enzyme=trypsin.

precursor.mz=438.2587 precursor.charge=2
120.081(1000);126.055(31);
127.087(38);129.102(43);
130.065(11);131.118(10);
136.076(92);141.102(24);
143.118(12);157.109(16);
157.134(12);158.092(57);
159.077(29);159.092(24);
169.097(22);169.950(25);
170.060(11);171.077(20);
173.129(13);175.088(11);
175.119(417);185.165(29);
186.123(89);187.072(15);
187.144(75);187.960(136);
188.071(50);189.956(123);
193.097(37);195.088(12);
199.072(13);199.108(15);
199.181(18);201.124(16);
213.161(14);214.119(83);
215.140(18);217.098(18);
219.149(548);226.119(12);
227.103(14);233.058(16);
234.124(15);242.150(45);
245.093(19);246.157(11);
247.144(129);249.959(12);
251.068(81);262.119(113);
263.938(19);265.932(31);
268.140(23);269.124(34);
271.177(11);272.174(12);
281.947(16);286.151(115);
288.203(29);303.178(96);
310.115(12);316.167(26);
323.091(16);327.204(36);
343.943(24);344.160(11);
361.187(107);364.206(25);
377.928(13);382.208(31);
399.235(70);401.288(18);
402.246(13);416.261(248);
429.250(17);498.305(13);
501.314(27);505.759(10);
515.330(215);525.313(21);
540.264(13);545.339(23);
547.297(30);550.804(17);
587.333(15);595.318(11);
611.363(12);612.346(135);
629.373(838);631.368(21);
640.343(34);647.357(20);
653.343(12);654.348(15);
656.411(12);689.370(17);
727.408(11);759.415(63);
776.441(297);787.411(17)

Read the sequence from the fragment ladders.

A precursor at m/z 438.2587 with charge 2+ means a neutral mass of 874.503 Da.

y ions: C-terminus first, starting mass water plus a proton (19.018):
y1 175.119: +156.101 = R
y2 303.178: +128.059 = Q
y3 416.261: +113.083 = L/I
y4 515.330: +99.069 = V
y5 629.373: +114.043 = N
y6 776.441: +147.068 = F
MH+ exceeds the last y ion by 99.07, corresponding to V

In the b series, reading runs from the N-terminus and begins at a proton (1.007):
b2 247.144: +246.137 = possibly F + V (order not shown)
b3 361.187: +114.043 = N

VFNVLQR, calculated mass 874.502 Da, is the peptide that was matched. The ladders do not distinguish L from I.

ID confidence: very strong, 99%
Assigned peaks: immonium F = 120.081 | y5 = 629.373 | a2 = 219.149 | y1 = 175.119 | y6 = 776.441 | y3 = 416.261 | y4 = 515.330 | y5-NH3 = 612.346 | b2 = 247.144 | y2-NH3 = 286.151 | int(FN) = 262.119 | b3 = 361.187 | y2 = 303.178 | int(NV-CO) = 186.123 | int(NV) = 214.119 | y3-NH3 = 399.235 | y6-NH3 = 759.415 | y1-NH3 = 158.092 | int(LQ) = 242.150 | int(NVL) = 327.204 | int(VL-CO) = 185.165 | precursor-H2O++ = 429.250 | y1-H2O = 157.109 | int(FN-CO) = 234.124 | int(VL) = 213.161 | y4-NH3 = 498.305 | b3-NH3 = 344.160